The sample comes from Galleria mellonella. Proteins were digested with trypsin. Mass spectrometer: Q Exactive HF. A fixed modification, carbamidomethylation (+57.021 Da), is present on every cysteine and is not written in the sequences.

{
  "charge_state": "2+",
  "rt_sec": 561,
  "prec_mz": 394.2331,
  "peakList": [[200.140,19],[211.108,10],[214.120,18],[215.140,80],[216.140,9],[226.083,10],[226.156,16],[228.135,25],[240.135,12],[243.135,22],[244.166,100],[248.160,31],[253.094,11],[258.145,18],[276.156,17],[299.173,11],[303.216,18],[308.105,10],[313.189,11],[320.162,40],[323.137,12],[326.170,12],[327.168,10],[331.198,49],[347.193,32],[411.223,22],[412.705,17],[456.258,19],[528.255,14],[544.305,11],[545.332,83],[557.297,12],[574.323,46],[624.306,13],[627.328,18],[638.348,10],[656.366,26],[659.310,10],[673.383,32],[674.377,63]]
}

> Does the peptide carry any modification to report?
No, there is none to report.

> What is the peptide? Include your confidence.
LETLSPK (0.95)

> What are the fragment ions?
  215.140 a2
  226.156 y2-H2O
  243.135 b2
  244.166 y2
  313.189 y3-H2O
  326.170 b3-H2O
  331.198 y3
  544.305 b5
  545.332 y5
  656.366 y6-H2O
  674.377 y6

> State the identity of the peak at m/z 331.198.
m/z 331.198 corresponds to y3, i.e. the last 3 residues (SPK), charge 1+.

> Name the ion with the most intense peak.
m/z: 244.166 | Ion: y2 | Description: the last 2 residues (PK), charge 1+

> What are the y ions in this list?
y2, y3, y5 and y6.